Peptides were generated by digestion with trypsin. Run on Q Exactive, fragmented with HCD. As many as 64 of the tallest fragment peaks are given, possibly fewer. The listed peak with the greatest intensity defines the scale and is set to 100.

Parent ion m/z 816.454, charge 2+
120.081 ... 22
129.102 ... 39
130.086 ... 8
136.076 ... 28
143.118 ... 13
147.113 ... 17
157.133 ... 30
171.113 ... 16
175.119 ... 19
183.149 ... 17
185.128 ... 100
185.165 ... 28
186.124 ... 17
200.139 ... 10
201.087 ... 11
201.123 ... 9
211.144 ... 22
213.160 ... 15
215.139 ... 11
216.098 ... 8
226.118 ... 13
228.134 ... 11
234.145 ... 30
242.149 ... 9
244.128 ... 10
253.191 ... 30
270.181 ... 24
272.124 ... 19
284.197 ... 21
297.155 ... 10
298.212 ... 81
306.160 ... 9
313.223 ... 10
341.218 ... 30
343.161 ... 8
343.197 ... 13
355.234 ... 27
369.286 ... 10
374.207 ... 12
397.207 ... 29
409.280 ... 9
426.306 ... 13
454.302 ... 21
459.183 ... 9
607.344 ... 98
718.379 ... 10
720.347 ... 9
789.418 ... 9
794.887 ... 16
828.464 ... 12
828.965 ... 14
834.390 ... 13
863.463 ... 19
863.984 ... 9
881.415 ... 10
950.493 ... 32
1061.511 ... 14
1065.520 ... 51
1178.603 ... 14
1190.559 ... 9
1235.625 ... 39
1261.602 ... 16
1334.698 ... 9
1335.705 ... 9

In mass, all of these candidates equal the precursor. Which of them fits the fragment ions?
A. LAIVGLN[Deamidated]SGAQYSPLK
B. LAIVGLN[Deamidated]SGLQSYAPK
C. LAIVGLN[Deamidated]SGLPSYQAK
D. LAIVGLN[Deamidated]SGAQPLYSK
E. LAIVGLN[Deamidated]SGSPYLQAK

The answer is LAIVGLN[Deamidated]SGAQPLYSK, option D.

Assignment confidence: 99%
Annotation: y1-18 129.102, y1-17 130.086, Y immonium 136.076, internal-GL-28 143.118, y1 147.113, a2 157.133, internal-GL 171.113, internal-PL-28 183.149, b2 185.128, internal-IV-28 185.165, internal-PL 211.144, internal-IV 213.160, internal-SGA 216.098, internal-QP 226.118, y2 234.145, internal-IVG 270.181, internal-AIV 284.197, internal-AQP 297.155, b3 298.212, internal-AIVG 341.218, internal-PLY 374.207, y3 397.207, a5 426.306, b5 454.302, y5 607.344, y6-17 718.379, y7-17 789.418, y8 863.463, y9 950.493, y10 1065.520, y11 1178.603, y12 1235.625, y13 1334.698, y13 isotope 1335.705